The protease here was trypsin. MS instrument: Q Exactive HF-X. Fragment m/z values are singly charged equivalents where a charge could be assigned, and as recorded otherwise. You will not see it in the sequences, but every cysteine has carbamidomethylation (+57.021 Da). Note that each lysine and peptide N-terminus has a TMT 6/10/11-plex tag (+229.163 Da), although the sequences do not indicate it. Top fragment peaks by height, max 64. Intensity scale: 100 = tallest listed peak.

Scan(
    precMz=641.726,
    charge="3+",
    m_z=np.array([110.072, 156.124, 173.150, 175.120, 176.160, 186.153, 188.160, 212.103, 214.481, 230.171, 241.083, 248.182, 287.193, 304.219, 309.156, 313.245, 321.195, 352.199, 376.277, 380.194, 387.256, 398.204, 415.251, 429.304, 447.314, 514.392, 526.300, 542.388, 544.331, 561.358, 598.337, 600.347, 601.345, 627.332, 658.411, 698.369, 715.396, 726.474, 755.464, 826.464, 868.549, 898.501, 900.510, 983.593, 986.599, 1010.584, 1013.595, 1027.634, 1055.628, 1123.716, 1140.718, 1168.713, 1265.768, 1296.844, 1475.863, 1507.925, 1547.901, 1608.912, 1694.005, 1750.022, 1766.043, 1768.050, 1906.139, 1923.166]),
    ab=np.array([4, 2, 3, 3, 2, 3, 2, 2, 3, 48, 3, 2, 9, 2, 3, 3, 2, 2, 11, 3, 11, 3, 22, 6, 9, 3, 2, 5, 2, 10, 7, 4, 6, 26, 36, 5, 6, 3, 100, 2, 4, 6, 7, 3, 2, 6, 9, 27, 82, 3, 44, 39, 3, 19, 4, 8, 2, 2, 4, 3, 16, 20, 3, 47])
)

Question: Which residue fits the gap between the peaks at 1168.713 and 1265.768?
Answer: The interval measures 97.055 and matches proline (P), residue mass 97.053.

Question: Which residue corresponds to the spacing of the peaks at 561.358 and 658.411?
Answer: For a gap of 97.053, the match is proline (P), with residue mass 97.053.

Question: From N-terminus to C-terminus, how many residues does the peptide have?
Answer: It has 12 residues.

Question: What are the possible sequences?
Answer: GQPDAKIPPNAK
Confidence in the match: 99%

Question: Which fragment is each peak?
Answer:
ion	m/z
internal-PN	212.103
intact tag	230.171
b1	287.193
internal-PPN	309.156
y4-NH3²⁺	321.195
y1	376.277
internal-PPNA	380.194
a2	387.256
b2	415.251
y2-H2O	429.304
y2	447.314
internal-AKI	542.388
y3-NH3	544.331
y3	561.358
b4	627.332
y4	658.411
b5	698.369
y5	755.464
y6	868.549
a6	1027.634
b6	1055.628
a7	1140.718
b7	1168.713
b8	1265.768
y8	1296.844
b11	1547.901
prec	1923.166

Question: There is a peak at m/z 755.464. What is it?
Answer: For m/z 755.464, the assignment is y5: the last 5 residues (PPNAK), charge 1+.

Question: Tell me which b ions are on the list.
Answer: b1, b2, b4, b5, b6, b7, b8 and b11.

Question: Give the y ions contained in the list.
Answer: y1, y2, y3, y4, y5, y6 and y8.